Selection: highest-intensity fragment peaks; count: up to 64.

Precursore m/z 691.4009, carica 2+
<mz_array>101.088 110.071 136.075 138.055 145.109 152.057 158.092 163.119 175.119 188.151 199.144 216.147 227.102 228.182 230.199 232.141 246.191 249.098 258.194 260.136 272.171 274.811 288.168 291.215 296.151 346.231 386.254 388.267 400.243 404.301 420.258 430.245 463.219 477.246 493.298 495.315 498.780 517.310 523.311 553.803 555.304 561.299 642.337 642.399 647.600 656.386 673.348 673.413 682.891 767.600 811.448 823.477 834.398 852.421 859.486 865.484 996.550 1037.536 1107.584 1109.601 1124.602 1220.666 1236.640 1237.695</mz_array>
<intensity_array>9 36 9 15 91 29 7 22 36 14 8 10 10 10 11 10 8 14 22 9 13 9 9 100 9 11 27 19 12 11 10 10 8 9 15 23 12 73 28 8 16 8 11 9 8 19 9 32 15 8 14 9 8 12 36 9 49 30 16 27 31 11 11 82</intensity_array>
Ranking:
- (itraq4)-IQHWRPEK(itraq4) (confidence 99%)
PTMs: an iTRAQ 4-plex tag on the N-terminus and an iTRAQ 4-plex tag on K8; Theoretical neutral mass: 1380.7870 Da; Mass error: +0.2 ppm; Share of listed intensity explained: 52%; Cleavages seen: 7 of 7; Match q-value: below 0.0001; Protein's organism: Mus musculus
Fragment assignments: 110.071: Imm-H | 145.109: cleaved tag | 227.102: internal PE | 230.199: a1 | 258.194: b1 | 291.215: y1 | 386.254: b2 | 420.258: y2 | 430.245: y5(2+) | 495.315: a3 | 498.780: y6(2+) | 517.310: y3 | 523.311: b3 | 553.803: y7-18(2+) | 656.386: y4-17 | 673.413: y4 | 682.891: prec-17(2+) | 859.486: y5 | 865.484: b5 | 996.550: y6 | 1107.584: y7-17 | 1124.602: y7

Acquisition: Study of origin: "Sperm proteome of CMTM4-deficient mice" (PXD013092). Species: Mus musculus. Conditions of this sample: material: sperm; itraq mix: Cmtm4 knockout and wild type. The protein sample was treated with trypsin for digestion. The data come from Q Exactive.